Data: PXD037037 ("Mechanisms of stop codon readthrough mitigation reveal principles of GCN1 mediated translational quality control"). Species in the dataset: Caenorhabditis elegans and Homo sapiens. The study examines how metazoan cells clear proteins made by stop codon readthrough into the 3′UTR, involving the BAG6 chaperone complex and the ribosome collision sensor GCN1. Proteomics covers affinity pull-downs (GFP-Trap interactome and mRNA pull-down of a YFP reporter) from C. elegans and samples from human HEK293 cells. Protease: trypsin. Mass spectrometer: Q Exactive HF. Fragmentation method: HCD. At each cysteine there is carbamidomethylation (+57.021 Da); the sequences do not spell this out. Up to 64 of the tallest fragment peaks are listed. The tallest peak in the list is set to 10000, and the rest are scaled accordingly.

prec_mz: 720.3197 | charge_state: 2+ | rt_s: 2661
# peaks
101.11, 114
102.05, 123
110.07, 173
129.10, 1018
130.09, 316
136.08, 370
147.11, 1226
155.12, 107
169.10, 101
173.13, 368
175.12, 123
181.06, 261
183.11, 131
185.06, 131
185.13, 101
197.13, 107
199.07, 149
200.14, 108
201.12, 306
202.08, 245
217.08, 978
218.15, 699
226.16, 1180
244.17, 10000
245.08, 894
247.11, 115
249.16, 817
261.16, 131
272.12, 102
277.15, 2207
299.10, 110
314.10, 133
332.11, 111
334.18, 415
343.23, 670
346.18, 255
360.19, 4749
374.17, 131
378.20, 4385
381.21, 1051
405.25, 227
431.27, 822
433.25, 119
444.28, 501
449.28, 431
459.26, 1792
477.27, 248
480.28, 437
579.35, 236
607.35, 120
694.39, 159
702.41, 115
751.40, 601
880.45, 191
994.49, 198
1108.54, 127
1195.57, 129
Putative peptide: DESNNEGDVVYAK
Confidence in the match: high
Close rivals: -
Calculated mass: 1438.6212 Da
Precursor mass error: +2.5 ppm
Explained intensity: 23%
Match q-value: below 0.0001
Source protein: Steroidogenic acute regulatory-like protein 1 (strl-1, O17883)
Stretches of unproven order: D1-E2
Assigned peaks:
y1: 147.11
y3: 381.21
y1-H2O: 129.10
a2: 217.08
b2: 245.08
y2: 218.15
y7: 751.40
y4: 480.28
immonium Y: 136.08
y1-NH3: 130.09
y2-NH3: 201.12
y5: 579.35
y9: 994.49
y8: 880.45
y6: 694.39
b3-H2O: 314.10
y11: 1195.57
y10: 1108.54
immonium E: 102.05
immonium K: 101.11
b3: 332.11
y2-H2O: 200.14